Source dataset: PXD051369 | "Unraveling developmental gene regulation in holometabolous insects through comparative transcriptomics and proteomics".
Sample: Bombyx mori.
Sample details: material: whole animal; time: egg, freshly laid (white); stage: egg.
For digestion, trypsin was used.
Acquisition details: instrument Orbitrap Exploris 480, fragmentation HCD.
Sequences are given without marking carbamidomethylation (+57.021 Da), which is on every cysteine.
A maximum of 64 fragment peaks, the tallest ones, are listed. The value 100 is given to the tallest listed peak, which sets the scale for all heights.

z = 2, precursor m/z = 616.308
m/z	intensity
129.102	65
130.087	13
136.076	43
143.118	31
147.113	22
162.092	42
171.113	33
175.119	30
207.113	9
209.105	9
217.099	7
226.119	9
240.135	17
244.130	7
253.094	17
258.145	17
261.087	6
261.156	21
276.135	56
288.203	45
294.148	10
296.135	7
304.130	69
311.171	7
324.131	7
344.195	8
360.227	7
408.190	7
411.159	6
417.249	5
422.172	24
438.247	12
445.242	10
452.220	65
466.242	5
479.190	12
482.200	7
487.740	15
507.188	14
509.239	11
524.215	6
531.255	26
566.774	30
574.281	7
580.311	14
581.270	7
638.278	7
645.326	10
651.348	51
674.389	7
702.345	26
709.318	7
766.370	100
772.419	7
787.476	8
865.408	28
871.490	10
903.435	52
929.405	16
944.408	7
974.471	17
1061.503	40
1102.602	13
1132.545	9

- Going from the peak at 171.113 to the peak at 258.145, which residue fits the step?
  The separation is 87.032, consistent with serine (S) at residue mass 87.032.

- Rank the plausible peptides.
  - VASAHDAYELR	99%

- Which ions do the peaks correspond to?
  136.076 imm Y; 143.118 a2; 171.113 b2; 175.119 y1; 209.105 AH internal; 240.135 b3-18; 253.094 HD internal; 258.145 b3; 288.203 y2; 296.135 SAH internal; 311.171 b4-18; 324.131 AHD internal; 408.190 b8^2; 417.249 y3; 438.247 a5; 452.220 y7^2; 466.242 b5; 487.740 y8^2; 531.255 y9^2; 566.774 y10^2; 580.311 y4; 581.270 b6; 651.348 y5; 766.370 y6; 903.435 y7; 944.408 b9; 974.471 y8; 1061.503 y9; 1132.545 y10